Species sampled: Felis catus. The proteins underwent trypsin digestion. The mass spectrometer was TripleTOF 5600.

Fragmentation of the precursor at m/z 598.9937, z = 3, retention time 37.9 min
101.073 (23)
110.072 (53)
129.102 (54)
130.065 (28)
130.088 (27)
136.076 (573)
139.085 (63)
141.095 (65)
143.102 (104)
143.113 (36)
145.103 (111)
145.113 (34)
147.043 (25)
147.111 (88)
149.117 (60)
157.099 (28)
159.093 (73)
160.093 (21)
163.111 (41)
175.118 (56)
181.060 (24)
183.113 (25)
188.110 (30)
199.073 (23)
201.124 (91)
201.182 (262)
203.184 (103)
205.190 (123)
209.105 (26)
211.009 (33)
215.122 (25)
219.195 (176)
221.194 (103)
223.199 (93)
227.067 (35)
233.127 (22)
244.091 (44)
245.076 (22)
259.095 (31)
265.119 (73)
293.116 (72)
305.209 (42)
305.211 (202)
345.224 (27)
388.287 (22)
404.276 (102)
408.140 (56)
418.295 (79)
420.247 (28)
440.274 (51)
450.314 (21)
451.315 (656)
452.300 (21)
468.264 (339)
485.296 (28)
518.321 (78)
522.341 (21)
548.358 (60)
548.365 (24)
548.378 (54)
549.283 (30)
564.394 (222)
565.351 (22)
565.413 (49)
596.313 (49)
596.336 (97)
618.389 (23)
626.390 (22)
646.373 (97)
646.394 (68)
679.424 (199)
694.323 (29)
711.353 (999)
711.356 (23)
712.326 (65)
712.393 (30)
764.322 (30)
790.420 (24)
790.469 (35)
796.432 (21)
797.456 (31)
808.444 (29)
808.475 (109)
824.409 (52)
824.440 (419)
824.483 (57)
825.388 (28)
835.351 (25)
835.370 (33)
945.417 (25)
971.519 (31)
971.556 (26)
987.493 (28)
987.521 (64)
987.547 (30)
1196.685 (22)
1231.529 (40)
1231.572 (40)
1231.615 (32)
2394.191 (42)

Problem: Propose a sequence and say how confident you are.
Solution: (+304.21)-YQDLYEDLK(+304.21)
Estimated confidence: very high, 99%

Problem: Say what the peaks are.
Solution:
y1: 451.315
imm Y: 136.076
b4: 824.440
b1: 468.264
y2: 564.394
whole tag: 305.211
y3: 679.424
y4: 808.475
b2: 596.336
b5: 987.521
internal YED: 408.140
a1: 440.274
b7: 1231.572
y4-H2O: 790.469
y5: 971.519
b3-NH3: 694.323
b3: 711.356

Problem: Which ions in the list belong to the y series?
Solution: y1, y2, y3, y4 and y5.

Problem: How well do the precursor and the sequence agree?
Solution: The calculated value is m/z 598.9960, and the resulting error is -3.8 ppm.

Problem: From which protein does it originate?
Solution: Ring finger protein 213 (RNF213, A0ABI7Z923), residues 1355 to 1363.